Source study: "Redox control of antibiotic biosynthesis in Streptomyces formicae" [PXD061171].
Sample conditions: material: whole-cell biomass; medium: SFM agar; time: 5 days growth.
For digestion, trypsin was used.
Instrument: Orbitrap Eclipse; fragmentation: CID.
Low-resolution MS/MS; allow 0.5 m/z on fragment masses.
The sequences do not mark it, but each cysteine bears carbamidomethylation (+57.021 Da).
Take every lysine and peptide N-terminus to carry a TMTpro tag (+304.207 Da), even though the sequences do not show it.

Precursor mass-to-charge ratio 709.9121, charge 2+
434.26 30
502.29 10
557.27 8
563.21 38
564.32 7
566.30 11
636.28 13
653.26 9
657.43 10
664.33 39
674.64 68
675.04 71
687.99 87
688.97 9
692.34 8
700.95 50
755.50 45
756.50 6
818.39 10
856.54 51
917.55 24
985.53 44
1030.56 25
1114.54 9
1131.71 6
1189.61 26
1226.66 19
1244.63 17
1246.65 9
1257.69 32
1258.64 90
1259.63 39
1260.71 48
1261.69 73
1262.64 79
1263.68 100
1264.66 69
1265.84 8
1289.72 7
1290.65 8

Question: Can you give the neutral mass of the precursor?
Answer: In daltons, 1417.810, from (m/z − 1.00728) × 2.

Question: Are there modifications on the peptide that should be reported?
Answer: No.

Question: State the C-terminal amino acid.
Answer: Arginine, written R.

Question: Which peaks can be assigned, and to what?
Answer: 502.29 (y4), 755.50 (y7), 856.54 (y8), 985.53 (y9), 434.26 (b1), 563.21 (b2), 664.33 (b3), 818.39 (b5), 917.55 (b6), 1030.56 (b7), 1131.71 (b8), 1244.63 (b9), 1226.66 (b9-H2O), 636.28 (a3), 700.95 (parent-H2O(2+)), 564.32 (b2 isotope), 756.50 (y7 isotope)

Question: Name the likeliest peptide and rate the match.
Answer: EETPGVITLR
Chance of being right: 0.99

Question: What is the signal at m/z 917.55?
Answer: The signal at m/z 917.55 is annotated b6: the first 6 residues (EETPGV), charge 1+.

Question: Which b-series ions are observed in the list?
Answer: b1, b2, b3, b5, b6, b7, b8 and b9.

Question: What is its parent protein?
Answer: Neopullulanase / Maltodextrin glucosidase (KY5_2221c, A0A291Q692), residues 829 to 838.

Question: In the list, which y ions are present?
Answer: y4, y7, y8 and y9.